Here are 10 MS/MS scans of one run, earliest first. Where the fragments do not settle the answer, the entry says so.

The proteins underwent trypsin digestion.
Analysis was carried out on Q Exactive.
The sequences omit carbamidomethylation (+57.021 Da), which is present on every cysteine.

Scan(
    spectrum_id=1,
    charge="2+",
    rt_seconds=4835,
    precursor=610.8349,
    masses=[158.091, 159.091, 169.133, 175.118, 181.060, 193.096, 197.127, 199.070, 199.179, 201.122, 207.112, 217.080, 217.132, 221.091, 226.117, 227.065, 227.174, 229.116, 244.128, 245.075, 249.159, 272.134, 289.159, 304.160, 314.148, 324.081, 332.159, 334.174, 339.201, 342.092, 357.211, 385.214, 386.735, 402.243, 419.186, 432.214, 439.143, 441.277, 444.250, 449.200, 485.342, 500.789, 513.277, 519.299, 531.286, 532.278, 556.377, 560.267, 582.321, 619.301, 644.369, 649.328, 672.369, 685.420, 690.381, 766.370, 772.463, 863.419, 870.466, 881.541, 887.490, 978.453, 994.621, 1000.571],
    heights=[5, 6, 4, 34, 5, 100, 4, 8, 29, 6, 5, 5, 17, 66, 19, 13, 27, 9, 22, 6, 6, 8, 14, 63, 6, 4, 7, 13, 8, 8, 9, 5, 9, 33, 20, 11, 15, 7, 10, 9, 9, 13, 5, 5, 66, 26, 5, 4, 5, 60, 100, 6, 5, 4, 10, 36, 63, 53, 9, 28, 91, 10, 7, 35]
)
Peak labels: no assignments
Peptide call: no confident match

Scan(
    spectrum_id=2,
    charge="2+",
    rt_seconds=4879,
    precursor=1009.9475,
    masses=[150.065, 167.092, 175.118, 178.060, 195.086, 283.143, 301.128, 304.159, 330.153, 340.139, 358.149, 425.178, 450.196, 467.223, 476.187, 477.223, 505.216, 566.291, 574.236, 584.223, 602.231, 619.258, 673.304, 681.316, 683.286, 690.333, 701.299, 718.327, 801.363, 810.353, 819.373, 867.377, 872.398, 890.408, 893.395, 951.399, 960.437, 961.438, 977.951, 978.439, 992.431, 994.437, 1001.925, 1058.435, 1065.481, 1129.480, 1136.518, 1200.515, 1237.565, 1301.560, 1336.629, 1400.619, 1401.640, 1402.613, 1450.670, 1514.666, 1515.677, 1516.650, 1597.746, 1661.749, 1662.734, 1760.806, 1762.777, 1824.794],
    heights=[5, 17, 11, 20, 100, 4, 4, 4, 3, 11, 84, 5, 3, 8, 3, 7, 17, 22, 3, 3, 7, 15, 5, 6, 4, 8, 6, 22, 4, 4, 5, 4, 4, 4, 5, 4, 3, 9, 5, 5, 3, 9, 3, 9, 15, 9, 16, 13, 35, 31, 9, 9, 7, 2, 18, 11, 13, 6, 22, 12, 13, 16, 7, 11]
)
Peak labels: no assignments
Peptide call: no confident match

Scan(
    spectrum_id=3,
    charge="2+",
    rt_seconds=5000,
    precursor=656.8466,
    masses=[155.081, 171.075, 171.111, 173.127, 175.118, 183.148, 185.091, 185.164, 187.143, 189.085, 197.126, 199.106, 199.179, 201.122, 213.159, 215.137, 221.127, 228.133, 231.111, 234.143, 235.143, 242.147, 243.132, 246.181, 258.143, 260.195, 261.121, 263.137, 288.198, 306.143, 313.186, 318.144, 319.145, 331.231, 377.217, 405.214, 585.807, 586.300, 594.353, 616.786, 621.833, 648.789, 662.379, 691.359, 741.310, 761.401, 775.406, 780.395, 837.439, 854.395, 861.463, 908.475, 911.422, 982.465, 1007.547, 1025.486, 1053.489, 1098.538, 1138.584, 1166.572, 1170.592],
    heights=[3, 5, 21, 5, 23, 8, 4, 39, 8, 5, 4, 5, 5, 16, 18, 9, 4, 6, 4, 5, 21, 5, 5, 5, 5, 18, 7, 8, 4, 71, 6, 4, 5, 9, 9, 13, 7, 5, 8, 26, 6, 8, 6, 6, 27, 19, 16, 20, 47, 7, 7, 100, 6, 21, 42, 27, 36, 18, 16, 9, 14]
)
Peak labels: 260.195 = y2 +LK, 331.231 = y3 +A, 837.439 = y8, 908.475 = y9 +A, 1007.547 = y10 +V, 585.807 = y11++ +Y, 306.143 = b3 +AAY, 405.214 = b4 +V, 741.310 = b8, 854.395 = b9 +L, 1053.489 = b11 +QA, 1166.572 = b12 +L, 586.300 = b7-H2O, 377.217 = a4, 1138.584 = a12, 171.111 = internal VA, 228.133 = internal VAG, 235.143 = internal YV-CO, 242.147 = internal LQ, 263.137 = internal YV, 313.186 = internal LQA
Peptide call: AAYVAGADLQALK with a sodium ion in place of a proton (+21.982 Da) (unlocalised) (confidence 0.90)

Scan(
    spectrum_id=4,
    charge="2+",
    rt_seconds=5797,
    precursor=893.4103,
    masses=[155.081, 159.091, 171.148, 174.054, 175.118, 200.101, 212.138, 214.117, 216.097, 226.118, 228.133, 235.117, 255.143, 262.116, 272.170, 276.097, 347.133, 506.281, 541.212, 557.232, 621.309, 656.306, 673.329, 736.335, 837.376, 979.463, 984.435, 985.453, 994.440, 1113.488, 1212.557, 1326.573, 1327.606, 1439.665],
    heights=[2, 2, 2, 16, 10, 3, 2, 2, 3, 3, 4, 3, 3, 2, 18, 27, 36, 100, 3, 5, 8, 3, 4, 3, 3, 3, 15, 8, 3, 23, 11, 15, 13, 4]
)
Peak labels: 175.118 = y1 +R, 272.170 = y2 +P, 506.281 = y4 +PH, 621.309 = y5 +D, 736.335 = y6 +D, 837.376 = y7 +T, 1113.488 = y9 +EF, 1212.557 = y10 +V, 276.097 = b2 +GW[Dioxidation], 347.133 = b3 +A, 673.329 = b6 +LNV, 255.143 = y2-NH3, 557.232 = b5-NH3, 656.306 = b6-NH3, 214.117 = internal NV, 228.133 = internal LN, 235.117 = internal PH, 159.091 = immonium W
Peptide call: GW[Dioxidation]ALNVEFTDDPHPR (confidence 0.90)

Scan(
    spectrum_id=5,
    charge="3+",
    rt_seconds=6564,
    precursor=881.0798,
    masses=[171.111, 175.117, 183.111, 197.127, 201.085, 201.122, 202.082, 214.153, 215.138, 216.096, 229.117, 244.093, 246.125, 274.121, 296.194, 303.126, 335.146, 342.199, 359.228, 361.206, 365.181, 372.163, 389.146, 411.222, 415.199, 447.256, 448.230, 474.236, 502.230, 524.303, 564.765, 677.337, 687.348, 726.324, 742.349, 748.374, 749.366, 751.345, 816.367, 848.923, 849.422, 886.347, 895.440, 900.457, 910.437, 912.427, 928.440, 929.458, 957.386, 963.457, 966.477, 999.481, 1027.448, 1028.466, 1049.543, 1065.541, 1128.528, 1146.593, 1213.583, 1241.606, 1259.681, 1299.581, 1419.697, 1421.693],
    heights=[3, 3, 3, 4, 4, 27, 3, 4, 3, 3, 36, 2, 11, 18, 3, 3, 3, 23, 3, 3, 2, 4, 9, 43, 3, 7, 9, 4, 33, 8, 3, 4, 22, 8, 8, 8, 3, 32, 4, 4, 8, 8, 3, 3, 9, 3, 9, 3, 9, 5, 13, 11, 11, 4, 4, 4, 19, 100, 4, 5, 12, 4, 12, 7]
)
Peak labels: 751.345 = y7, 1027.448 = y9 +FE, 1299.581 = y12 +NSA, 372.163 = b3 +AYH, 742.349 = b6 +EQL, 415.199 = b7++ +S, 928.440 = b8 +V, 999.481 = b9 +A, 1128.528 = b10 +E, 564.765 = b10++, 1241.606 = b11 +I, 201.122 = y2-NH3, 910.437 = b8-H2O, 303.126 = internal TNS
Peptide call: AYHEQLSVAEITNSAFEPSSMMAK (confidence 0.50) or AYHEQLSVAEITNSAFEPASMM[Oxidation]AK (confidence 0.25) or AYHEQLSVAEITNASFEPASMM[Oxidation]AK (confidence 0.10)

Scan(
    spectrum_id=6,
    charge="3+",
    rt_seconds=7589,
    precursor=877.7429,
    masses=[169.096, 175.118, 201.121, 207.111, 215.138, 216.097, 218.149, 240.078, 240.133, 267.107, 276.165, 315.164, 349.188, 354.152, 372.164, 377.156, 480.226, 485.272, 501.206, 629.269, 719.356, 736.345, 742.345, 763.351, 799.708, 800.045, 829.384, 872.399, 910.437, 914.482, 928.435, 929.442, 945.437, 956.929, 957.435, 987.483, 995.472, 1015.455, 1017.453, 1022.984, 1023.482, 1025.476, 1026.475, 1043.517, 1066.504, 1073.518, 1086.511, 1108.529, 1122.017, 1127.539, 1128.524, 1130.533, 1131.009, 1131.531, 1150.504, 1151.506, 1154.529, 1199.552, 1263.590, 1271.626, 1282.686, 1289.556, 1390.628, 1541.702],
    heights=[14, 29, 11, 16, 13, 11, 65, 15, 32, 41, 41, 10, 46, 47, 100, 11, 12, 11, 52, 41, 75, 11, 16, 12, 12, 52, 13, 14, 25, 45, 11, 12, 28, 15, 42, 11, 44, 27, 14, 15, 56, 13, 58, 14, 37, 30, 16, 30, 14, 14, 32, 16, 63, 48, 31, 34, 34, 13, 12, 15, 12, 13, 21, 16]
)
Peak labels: 218.149 = y2 +AK, 349.188 = y3 +M, 480.226 = y4 +M, 1289.556 = y12, 945.437 = y18++, 1130.533 = y21++ +EQL, 799.708 = y22+++ +H, 372.164 = b3 +AYH, 501.206 = b4 +E, 629.269 = b5 +Q, 742.345 = b6 +L, 829.384 = b7 +S, 928.435 = b8 +V, 1128.524 = b10 +AE, 201.121 = y2-NH3, 1122.017 = y21-NH3++, 354.152 = b3-H2O, 910.437 = b8-H2O, 207.111 = a2, 929.442 = b8 isotope
Peptide call: AYHEQLSVAEITNAAFEPASMMAK with a sodium ion in place of a proton (+21.982 Da); the site is not settled (confidence 0.90)

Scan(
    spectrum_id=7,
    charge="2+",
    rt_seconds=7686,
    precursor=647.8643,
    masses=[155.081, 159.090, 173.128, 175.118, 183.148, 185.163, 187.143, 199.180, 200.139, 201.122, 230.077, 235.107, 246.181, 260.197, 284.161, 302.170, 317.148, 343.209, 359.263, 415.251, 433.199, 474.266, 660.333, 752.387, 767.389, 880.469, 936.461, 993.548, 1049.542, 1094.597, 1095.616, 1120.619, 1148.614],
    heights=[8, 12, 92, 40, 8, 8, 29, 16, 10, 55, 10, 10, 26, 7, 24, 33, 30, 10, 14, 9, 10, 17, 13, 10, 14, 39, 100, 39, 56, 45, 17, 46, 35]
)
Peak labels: 246.181 = y2 +VK, 359.263 = y3 +L, 767.389 = y7, 880.469 = y8 +L, 993.548 = y9 +L, 1094.597 = y10 +T, 201.122 = b2 +SL, 302.170 = b3 +T, 415.251 = b4 +L, 936.461 = b9, 1049.542 = b10 +L, 1148.614 = b11 +V, 284.161 = b3-H2O, 173.128 = a2, 1120.619 = a11
Peptide call: SLTLLEAADLVK plus a sodium ion in place of a proton (+21.982 Da), site not determined (confidence 0.90)

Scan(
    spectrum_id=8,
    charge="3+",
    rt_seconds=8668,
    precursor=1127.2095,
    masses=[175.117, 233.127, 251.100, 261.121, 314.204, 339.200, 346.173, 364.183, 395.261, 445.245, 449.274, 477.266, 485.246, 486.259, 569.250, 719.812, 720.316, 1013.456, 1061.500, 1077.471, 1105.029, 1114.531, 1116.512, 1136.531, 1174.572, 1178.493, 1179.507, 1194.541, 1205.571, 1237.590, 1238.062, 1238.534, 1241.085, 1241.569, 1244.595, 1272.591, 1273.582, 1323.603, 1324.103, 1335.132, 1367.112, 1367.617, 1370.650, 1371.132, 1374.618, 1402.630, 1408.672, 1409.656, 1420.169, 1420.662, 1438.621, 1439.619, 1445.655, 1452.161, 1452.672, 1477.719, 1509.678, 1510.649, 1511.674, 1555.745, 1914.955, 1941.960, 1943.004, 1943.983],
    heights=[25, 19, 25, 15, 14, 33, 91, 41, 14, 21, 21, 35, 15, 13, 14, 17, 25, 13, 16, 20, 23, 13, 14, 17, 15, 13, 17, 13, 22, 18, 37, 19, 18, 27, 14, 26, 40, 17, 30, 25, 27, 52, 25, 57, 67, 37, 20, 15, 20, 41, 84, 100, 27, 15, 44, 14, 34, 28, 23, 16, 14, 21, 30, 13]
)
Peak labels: 175.117 = y1 +R, 485.246 = y3 +YF, 1077.471 = y9, 1178.493 = y10 +T, 1438.621 = y12 +PY, 719.812 = y12++, 1323.603 = y24++, 1367.112 = y25++ +S, 1402.630 = y26++ +A, 1452.161 = y27++ +V, 251.100 = b2 +YS, 364.183 = b3 +I, 477.266 = b4 +I, 1272.591 = b13, 1941.960 = b19, 1013.456 = y9-CH4SO, 1374.618 = y12-CH4SO, 1445.655 = y13-CH4SO, 1420.169 = y27-CH4SO++, 346.173 = b3-H2O, 449.274 = a4, 1244.595 = a13, 314.204 = internal SII, 339.200 = internal PLQ, 720.316 = y12++ isotope, 1324.103 = y24++ isotope, 1367.617 = y25++ isotope, 1420.662 = y27-CH4SO++ isotope, 1439.619 = y12 isotope, 1452.672 = y27++ isotope
Peptide call: YSIIVASTASDAAPLQFLAPYTGTTM[Oxidation]GEYFR with a sodium ion in place of a proton (+21.982 Da) (unlocalised) (confidence 0.40)

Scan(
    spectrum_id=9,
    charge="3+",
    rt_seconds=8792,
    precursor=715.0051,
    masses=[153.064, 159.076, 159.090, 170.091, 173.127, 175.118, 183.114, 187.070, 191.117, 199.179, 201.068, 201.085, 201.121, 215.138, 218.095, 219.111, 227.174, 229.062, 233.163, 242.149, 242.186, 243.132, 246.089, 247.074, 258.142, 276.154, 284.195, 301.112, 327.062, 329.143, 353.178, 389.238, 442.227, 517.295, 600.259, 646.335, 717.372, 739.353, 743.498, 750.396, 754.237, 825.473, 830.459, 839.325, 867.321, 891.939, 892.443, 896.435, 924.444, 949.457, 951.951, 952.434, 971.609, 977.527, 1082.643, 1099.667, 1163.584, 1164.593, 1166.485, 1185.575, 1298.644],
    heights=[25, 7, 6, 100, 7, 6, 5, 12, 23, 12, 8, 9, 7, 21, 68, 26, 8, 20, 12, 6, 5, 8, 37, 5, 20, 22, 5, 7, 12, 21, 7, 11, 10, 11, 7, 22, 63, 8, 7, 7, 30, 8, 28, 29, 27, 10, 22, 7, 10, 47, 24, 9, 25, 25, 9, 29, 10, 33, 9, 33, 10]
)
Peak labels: 276.154 = y2 +EK, 389.238 = y3 +L, 517.295 = y4 +Q, 646.335 = y5 +E, 717.372 = y6 +A, 830.459 = y7 +I, 977.527 = y8 +F, 1163.584 = y10 +GE, 891.939 = y16++, 949.457 = y17++ +D, 246.089 = b2 +NM, 754.237 = b7, 867.321 = b8 +L, 258.142 = y2-H2O, 229.062 = b2-NH3, 218.095 = a2, 839.325 = a8, 159.076 = internal DA-CO, 187.070 = internal DA, 199.179 = internal LI-CO, 201.085 = internal AE, 215.138 = internal LE-CO, 227.174 = internal LI, 242.149 = internal QL, 243.132 = internal LE, 247.074 = internal MD, 284.195 = internal LIG, 329.143 = internal AEQ, 442.227 = internal IAEQ
Peptide call: NMDADANLIGEFIAEQLEK, carrying a sodium ion in place of a proton (+21.982 Da) at an undetermined site (confidence 0.90)

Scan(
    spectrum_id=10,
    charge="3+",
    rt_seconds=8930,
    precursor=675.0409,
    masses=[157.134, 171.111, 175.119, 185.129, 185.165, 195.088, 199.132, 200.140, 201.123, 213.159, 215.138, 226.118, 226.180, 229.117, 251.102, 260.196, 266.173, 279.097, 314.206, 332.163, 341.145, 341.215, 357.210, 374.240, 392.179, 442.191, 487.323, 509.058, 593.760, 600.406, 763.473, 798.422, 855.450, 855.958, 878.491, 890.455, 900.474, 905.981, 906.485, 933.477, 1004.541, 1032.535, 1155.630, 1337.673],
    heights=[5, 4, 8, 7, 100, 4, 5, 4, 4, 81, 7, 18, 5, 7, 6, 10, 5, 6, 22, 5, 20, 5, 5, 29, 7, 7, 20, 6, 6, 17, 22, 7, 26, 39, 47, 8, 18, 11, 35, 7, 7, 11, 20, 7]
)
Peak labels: 260.196 = y2 +LK, 374.240 = y3 +N, 487.323 = y4 +I, 600.406 = y5 +L, 763.473 = y6 +Y, 878.491 = y7 +D, 855.450 = y15++, 905.981 = y16++ +T, 213.159 = b2 +VL, 314.206 = b3 +T, 890.455 = b8, 1032.535 = b10 +AA, 357.210 = y3-NH3, 798.422 = y14-NH3++, 185.165 = a2, 1004.541 = a10, 157.134 = internal LA-CO, 185.129 = internal LA, 201.123 = internal ID-CO, 215.138 = internal LT, 226.118 = internal PQ, 229.117 = internal ID, 251.102 = internal DY-CO, 279.097 = internal DY, 341.215 = internal LIN, 392.179 = internal IDY, 855.958 = y15++ isotope
Peptide call: VLTPQDTLAAIDYLINLK plus a sodium ion in place of a proton (+21.982 Da), site not determined (confidence 0.90)